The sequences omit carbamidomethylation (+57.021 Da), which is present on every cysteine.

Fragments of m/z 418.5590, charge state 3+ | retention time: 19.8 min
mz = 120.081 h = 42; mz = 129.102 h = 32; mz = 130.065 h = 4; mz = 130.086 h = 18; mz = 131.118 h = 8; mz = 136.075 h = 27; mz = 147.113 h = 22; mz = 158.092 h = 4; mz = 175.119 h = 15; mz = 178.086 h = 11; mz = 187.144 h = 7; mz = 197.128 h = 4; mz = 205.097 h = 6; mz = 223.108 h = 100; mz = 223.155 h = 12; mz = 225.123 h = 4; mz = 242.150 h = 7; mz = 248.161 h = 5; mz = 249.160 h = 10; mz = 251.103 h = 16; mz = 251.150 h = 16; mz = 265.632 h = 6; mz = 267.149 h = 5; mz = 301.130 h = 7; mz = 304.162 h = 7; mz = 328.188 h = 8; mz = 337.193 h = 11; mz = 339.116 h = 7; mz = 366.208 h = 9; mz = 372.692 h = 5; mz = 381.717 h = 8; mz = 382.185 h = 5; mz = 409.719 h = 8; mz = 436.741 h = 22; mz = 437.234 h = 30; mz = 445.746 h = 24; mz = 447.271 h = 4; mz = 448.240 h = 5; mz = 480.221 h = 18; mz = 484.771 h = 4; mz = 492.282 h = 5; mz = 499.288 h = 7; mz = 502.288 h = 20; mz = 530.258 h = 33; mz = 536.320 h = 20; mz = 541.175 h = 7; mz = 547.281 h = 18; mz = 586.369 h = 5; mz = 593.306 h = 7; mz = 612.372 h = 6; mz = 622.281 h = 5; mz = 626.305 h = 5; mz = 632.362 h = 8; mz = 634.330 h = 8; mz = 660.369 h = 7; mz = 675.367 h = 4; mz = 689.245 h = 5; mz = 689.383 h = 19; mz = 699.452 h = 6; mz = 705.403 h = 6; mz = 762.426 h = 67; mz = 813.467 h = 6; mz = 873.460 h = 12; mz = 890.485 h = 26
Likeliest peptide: SYIQGGRPFTK
Confidence in the match: 0.99
Mass error: -1.0 ppm | Neutral mass: 1252.655 Da
Matched peaks: {"immonium F": 120.081, "y1-H2O": 129.102, "y1-NH3": 130.086, "immonium Y": 136.075, "y1": 147.113, "a2": 223.108, "internal IQ": 242.150, "y2": 248.161, "b2": 251.103, "b7-H2O 2+": 372.692, "y7 2+": 381.717, "y8-H2O 2+": 436.741, "y8-NH3 2+": 437.234, "y8 2+": 445.746, "y4": 492.282, "y9 2+": 502.288, "y6": 705.403, "y7": 762.426, "y8-NH3": 873.460, "y8": 890.485}

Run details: The sample is from Homo sapiens. Digest: trypsin. Fragmentation by HCD; spectra measured on Orbitrap Fusion Lumos.